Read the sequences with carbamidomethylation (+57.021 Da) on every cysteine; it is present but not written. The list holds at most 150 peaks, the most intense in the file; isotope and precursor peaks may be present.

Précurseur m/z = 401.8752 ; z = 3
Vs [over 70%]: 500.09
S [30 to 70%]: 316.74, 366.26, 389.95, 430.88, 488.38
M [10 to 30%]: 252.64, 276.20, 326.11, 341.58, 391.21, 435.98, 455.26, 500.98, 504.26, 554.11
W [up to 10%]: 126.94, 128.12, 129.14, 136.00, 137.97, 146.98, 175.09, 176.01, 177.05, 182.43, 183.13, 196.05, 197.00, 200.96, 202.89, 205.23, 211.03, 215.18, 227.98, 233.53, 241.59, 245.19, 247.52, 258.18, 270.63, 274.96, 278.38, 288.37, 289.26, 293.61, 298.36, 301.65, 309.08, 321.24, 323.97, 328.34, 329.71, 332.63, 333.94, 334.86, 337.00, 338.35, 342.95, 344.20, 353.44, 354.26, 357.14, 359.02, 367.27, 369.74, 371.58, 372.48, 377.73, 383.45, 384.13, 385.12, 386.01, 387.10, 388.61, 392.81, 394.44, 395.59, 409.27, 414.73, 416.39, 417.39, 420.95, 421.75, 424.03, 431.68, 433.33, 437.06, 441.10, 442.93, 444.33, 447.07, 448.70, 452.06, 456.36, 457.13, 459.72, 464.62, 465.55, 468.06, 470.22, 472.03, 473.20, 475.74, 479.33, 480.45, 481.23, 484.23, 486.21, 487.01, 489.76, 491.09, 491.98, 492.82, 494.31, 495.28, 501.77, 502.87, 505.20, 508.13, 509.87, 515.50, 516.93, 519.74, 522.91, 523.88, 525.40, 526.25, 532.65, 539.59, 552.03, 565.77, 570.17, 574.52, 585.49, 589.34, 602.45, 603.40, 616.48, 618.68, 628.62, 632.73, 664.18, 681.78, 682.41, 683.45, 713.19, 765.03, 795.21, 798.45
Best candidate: EVDEVKIDEK
Certainty: confident, 99%
Mass error: +0.6 ppm
Share of listed intensity explained: 38%
Backbone bonds with an ion: 7 of 9
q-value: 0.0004
Precursor neutral mass: 1202.604 Da
Annotation: 316.74 is y5++, 488.38 is y8++, 366.26 is y6++, 430.88 is y7++, 276.20 is y2, 504.26 is y4, 455.26 is b4-H2O, 341.58 is b6-H2O++, 326.11 is b3-H2O or y8+++, 252.64 is y4++, 391.21 is y3, 344.20 is b3, 258.18 is y2-H2O, 505.20 is y4 iso1, 456.36 is b4-H2O iso1

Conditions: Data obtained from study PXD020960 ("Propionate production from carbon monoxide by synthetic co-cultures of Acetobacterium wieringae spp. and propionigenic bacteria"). Species in the dataset: Acetobacterium wieringae and Anaerotignum neopropionicum DSM 3847. Recorded for this sample: strain: Acetobacterium wieringae strain JM + Anaerotignum neopropionicum DSM 3847; material: cell pellet; treatment: carbon monoxide with 20 mM acetate; medium: basal medium with 1 mM formate, 0.1 g/L yeast extract, 20 mM acetate, CO/N2/CO2 (50:30:20) headspace; time: day 15; extract: SDS lysate, in-gel trypsin digest; fraction: gel slice 1. Cleavage enzyme: trypsin. The measurements used LTQ Orbitrap as the mass spectrometer and CID for fragmentation. The fragment scans are low resolution (about ±0.5 m/z).